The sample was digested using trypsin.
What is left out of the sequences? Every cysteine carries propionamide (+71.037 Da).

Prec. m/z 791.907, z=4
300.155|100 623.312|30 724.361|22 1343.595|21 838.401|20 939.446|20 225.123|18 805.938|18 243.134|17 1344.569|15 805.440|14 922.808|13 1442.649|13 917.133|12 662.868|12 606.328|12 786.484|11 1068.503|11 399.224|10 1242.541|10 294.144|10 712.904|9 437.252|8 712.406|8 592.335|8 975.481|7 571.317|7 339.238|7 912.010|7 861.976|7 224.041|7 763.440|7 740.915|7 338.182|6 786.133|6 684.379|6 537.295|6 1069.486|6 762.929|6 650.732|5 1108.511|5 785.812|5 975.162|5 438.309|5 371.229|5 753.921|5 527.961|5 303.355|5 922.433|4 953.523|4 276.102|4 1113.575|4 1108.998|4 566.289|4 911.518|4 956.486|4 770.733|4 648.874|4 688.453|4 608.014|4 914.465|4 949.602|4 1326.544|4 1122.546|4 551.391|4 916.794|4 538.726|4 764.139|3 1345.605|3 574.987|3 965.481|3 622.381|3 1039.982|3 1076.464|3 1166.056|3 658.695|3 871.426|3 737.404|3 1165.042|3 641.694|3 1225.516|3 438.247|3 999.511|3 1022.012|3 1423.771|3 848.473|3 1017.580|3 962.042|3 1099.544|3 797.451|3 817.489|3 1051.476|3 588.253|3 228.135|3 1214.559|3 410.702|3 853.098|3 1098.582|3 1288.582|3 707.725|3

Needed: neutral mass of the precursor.
M = (m/z − 1.00728) × 4 = 3163.599 Da.

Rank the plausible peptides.
[Acetyl]-SIGVPIKVLHEAEGHIVTCETNTGEVYR (confidence 0.99)

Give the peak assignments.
{"225.123": "b2-H2O", "243.134": "b2", "276.102": "internal-TC", "300.155": "b3", "338.182": "y2", "339.238": "internal-PIK", "371.229": "a4", "399.224": "b4", "410.702": "y7-H2O++", "437.252": "y3", "438.309": "internal-VPIK", "537.295": "b15+++", "551.391": "internal-PIKVL", "566.289": "y4", "574.987": "b16+++", "608.014": "b17+++", "623.312": "y5", "641.694": "b18+++", "688.453": "internal-PIKVLH", "724.361": "y6", "805.440": "b15++", "805.938": "b15++ iso1", "838.401": "y7", "861.976": "b16++", "911.518": "b17++", "922.433": "y8-NH3", "922.808": "y24+++", "939.446": "y8", "949.602": "b9", "953.523": "b18-NH3++", "962.042": "b18++", "1039.982": "y18++", "1051.476": "y9-NH3", "1068.503": "y9", "1108.511": "y19++", "1113.575": "b20++", "1165.042": "y20++", "1214.559": "y21++", "1225.516": "y10-NH3", "1242.541": "y10", "1326.544": "y11-NH3", "1343.595": "y11", "1442.649": "y12"}

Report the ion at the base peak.
m/z 300.155 is assigned as b3, that is, the first 3 residues (SIG), charge 1+.

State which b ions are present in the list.
b2, b3, b4, b9, b15, b16, b17, b18 and b20.